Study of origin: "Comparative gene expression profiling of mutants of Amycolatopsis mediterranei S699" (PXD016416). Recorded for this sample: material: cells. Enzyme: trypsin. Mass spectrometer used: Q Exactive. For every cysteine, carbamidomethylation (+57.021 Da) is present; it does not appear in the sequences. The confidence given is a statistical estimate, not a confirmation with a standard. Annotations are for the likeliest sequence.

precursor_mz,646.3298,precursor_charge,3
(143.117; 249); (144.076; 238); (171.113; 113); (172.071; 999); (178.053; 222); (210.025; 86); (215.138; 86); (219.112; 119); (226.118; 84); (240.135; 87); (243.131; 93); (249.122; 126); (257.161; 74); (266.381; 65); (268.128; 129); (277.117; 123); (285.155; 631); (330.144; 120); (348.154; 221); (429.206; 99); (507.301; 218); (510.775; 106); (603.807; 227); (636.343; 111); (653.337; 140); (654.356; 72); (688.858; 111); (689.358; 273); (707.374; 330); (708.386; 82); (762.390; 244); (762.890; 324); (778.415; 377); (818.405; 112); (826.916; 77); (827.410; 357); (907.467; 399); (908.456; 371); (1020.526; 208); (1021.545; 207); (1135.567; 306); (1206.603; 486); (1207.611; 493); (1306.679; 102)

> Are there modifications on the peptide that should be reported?
The answer is no.

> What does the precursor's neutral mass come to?
1935.968 Da, calculated as (m/z − 1.00728) × 3.

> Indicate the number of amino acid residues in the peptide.
It has 18 residues.

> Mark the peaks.
y4+ at 507.30 | y5+ at 636.34 | y6+ at 707.37 | y7+ at 778.42 | y8+ at 907.47 | y9++ at 510.78 | y10+ at 1135.57 | y11+ at 1206.60 | y11++ at 603.81 | y12++ at 653.34 | y13++ at 688.86 | y14++ at 762.39 | y15++ at 826.92 | b2+ at 172.07 | b3+ at 285.16 | y15-NH3++ at 818.41 | b3-NH3+ at 268.13 | a2+ at 144.08 | a3+ at 257.16 | GI-CO internal at 143.12 | GI internal at 171.11 | IE-CO internal at 215.14 | FA internal at 219.11 | IE internal at 243.13 | EF-CO internal at 249.12 | EF internal at 277.12 | EFA-H2O internal at 330.14 | EFA internal at 348.15 | y14++ iso1 at 762.89 | y11+ iso1 at 1207.61

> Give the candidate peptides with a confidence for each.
{"NGIEFAVADLEAAEFGRK": "high, 99%"}

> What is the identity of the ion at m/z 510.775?
Peak at m/z 510.775, assigned y9++: the last 9 residues (LEAAEFGRK), charge 2+.

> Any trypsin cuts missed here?
1; cleavage was missed after R17.

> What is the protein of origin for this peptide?
Adenosylhomocysteinase (ahcY, A0A9R0UD78), residues 14 to 31.